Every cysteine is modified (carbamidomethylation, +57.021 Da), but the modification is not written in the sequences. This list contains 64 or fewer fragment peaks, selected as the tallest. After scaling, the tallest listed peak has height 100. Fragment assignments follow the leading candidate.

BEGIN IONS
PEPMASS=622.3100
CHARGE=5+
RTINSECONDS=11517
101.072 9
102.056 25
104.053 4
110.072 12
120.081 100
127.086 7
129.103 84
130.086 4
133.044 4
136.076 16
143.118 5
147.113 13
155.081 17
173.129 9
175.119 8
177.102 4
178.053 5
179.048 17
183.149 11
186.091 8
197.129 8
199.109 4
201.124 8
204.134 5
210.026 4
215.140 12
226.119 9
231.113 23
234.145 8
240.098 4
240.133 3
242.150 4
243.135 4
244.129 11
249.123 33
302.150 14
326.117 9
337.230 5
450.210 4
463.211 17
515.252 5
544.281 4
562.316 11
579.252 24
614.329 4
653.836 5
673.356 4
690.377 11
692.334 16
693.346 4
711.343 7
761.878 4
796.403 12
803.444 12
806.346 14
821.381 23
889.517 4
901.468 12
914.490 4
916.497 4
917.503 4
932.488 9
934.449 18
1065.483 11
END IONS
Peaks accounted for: {"y1 +R": 175.119, "y3 +QC": 463.211, "y6 +DLD": 806.346, "y7 +K": 934.449, "y8 +M": 1065.483, "y10^2 +KI": 653.836, "y11^2 +D": 711.343, "y13^2 +AV": 796.403, "y15^2 +PL": 901.468, "a1": 102.056, "a2": 249.123, "internal FPG": 302.150, "internal PGFLE": 544.281, "Q immonium": 101.072, "M immonium": 104.053, "F immonium": 120.081, "C(cam) immonium": 133.044}
Sequences that fit:
- EFPGFLEN[Deamidated]QKDPLAVDKIMKDLDQCR | 0.40
- EFPGFLENQ[Deamidated]KDPLAVDKIMKDLDQCR | 0.35
- EFPGFLENQKDPLAVDKIMKDLDQCR picked at isotope +1 | 0.10
Precursor neutral mass: 3106.514 Da

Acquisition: The sample derives from Homo sapiens. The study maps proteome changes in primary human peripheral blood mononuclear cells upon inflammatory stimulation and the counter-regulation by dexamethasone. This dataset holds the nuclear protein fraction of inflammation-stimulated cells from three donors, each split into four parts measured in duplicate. Conditions of this sample: material: peripheral blood mononuclear cells; treatment: inflammatory stimulation; extract: nuclear proteins; method: Q Exactive LC-MS/MS. Digested with trypsin. For these spectra the fragmentation method was HCD.